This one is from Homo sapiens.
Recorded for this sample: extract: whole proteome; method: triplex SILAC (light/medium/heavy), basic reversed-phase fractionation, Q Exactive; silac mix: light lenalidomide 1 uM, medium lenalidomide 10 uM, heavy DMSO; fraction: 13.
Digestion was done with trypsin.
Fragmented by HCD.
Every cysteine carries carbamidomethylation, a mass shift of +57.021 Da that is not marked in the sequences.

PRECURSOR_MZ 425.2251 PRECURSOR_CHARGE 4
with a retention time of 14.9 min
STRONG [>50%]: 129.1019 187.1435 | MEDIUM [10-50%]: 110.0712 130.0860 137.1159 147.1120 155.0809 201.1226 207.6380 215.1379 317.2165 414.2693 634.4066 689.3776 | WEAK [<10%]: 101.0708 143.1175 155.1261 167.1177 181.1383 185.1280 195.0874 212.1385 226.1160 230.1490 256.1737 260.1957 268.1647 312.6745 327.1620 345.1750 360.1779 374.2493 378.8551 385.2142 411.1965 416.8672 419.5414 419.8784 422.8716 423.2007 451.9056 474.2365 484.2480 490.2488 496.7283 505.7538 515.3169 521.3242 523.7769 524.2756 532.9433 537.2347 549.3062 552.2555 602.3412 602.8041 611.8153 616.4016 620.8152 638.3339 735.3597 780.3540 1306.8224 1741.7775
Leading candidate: TKDLGHNDKSSTPGLK (confident, 99%)
Modified residues: none
Formula: C71H120N22O26
Theoretical neutral mass: 1696.8744 Da
Mass error: -1.8 ppm
Share of listed intensity explained: 53%
Backbone bonds with an ion: 11 of 15
Source protein: Transducin-like enhancer protein 3 (TLE3, Q04726)
Protein positions: 301-316
Species: Homo sapiens
Neutral mass: 1696.871 Da
Order not fixed by the main ion series: G5-H6, N7-K9
Annotated peaks:
  129.1019 y1-H2O
  414.2693 y4
  147.1120 y1
  130.0860 y1-NH3
  207.6380 y4^2
  110.0712 H immonium
  317.2165 y3
  689.3776 y7
  620.8152 y12^2
  230.1490 b2
  490.2488 y14^3
  268.1647 int. PGL
  345.1750 b3
  212.1385 b2-H2O
  260.1957 y2
  451.9056 y13^3
  515.3169 y5
  532.9433 y15^3
  523.7769 y10^2
  327.1620 b3-H2O
  611.8153 y12-H2O^2